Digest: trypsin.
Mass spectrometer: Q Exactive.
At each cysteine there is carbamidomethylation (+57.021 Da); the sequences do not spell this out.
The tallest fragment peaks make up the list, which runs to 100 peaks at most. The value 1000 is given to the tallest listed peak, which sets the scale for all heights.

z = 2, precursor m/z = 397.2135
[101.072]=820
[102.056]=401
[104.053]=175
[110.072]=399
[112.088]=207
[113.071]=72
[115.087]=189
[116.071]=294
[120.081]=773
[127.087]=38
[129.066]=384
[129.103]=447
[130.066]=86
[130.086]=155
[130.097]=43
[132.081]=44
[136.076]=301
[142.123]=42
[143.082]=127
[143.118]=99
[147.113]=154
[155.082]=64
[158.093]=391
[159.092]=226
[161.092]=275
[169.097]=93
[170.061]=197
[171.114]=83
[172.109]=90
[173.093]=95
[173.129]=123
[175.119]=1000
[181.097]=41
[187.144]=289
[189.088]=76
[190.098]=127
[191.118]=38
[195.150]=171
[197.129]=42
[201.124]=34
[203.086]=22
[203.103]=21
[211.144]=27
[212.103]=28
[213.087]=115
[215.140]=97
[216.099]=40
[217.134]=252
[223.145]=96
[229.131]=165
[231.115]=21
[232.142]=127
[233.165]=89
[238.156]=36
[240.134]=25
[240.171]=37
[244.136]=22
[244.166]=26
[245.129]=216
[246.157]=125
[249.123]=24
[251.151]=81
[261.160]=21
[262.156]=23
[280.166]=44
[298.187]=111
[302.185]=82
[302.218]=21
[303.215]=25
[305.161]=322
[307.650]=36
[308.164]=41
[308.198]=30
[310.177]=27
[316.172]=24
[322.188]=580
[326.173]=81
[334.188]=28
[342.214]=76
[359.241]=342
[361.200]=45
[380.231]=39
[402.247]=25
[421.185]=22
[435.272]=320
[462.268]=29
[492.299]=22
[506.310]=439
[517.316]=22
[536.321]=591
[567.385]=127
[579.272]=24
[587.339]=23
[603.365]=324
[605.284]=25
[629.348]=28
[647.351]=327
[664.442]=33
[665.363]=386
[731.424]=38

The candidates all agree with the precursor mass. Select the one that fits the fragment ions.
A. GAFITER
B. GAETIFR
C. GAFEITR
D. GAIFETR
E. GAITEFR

GAETIFR (B).

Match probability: 99%
Ions assigned: y1 175.119, y2 322.188, y3 435.272, y4 536.321, y5 665.363, b2 129.066, y1-NH3 158.093, y2-NH3 305.161, y5-H2O 647.351, a2 101.072, immonium E 102.056, immonium R-NH3 112.088, immonium F 120.081